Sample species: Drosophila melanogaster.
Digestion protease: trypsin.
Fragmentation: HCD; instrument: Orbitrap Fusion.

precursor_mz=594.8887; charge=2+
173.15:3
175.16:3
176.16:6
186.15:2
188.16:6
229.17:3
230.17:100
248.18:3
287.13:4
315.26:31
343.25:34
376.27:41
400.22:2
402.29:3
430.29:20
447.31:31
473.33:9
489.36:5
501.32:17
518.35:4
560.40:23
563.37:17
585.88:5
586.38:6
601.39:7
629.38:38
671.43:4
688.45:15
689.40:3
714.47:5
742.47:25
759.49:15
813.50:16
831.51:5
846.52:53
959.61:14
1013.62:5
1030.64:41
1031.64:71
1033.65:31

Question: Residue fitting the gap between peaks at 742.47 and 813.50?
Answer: The gap equals 71.03 and corresponds to alanine (A), which has a residue mass of 71.04.

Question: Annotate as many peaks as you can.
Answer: 376.27: y1 +K[+229.1629], 447.31: y2 +A, 560.40: y3 +L, 688.45: y4 +Q, 759.49: y5 +A, 846.52: y6 +S, 343.25: b1 +[+229.1629]-I, 430.29: b2 +S, 501.32: b3 +A, 629.38: b4 +Q, 742.47: b5 +L, 813.50: b6 +A, 671.43: y4-NH3, 315.26: a1, 402.29: a2, 473.33: a3, 601.39: a4, 714.47: a5, 585.88: precursor-H2O++, 586.38: precursor-NH3++, 287.13: int(SAQ), 400.22: int(SAQL), 230.17: whole tag

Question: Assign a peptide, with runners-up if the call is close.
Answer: [+229.1629]-ISAQLAK[+229.1629] - 0.99